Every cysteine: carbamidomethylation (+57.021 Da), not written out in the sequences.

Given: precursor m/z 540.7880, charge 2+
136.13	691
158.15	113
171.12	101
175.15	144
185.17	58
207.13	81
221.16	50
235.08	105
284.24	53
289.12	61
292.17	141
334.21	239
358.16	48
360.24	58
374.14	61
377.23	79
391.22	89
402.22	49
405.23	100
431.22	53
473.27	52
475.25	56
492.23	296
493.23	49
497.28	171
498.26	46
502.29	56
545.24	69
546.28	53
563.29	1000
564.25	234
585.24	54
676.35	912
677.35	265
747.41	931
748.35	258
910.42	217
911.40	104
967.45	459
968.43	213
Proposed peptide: LGYALATSER [99%]
Modified residues: none | Elemental formula: C47H77N13O16 | Theoretical neutral mass: 1079.5611 Da | Precursor mass error: +0.3 ppm | Intensity explained: 83% | Bond coverage: 8 of 9 | Source protein: TPR repeat (Tery_1499, Q115N9) | Residues: 410-419 | Precursor neutral mass: 1079.561 Da | Order not fixed by the main ion series: S8-E9
Ions assigned:
136.13	691 <immonium Y>
158.15	113 <y1-NH3>
171.12	101 <b2>
175.15	144 <y1>
185.17	58 <none>
207.13	81 <none>
221.16	50 <none>
235.08	105 <none>
284.24	53 <none>
289.12	61 <none>
292.17	141 <none>
334.21	239 <b3>
358.16	48 <none>
360.24	58 <none>
374.14	61 <none>
377.23	79 <a4>
391.22	89 <y3>
402.22	49 <none>
405.23	100 <b4>
431.22	53 <none>
473.27	52 <none>
475.25	56 <none>
492.23	296 <y4>
493.23	49 <y4 M+1>
497.28	171 <none>
498.26	46 <none>
502.29	56 <none>
545.24	69 <y5-H2O>
546.28	53 <none>
563.29	1000 <y5>
564.25	234 <y5 M+1>
585.24	54 <none>
676.35	912 <y6>
677.35	265 <y6 M+1>
747.41	931 <y7>
748.35	258 <y7 M+1>
910.42	217 <y8>
911.40	104 <y8 M+1>
967.45	459 <y9>
968.43	213 <y9 M+1>

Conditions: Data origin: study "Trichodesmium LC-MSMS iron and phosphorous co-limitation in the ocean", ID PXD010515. The sample was prepared from Trichodesmium erythraeum IMS101. Sample details: strain: IMS101. The protein sample was treated with trypsin for digestion. The mass spectrometer used for acquisition was Orbitrap Fusion. Expect fragment mass errors of up to 0.5 m/z.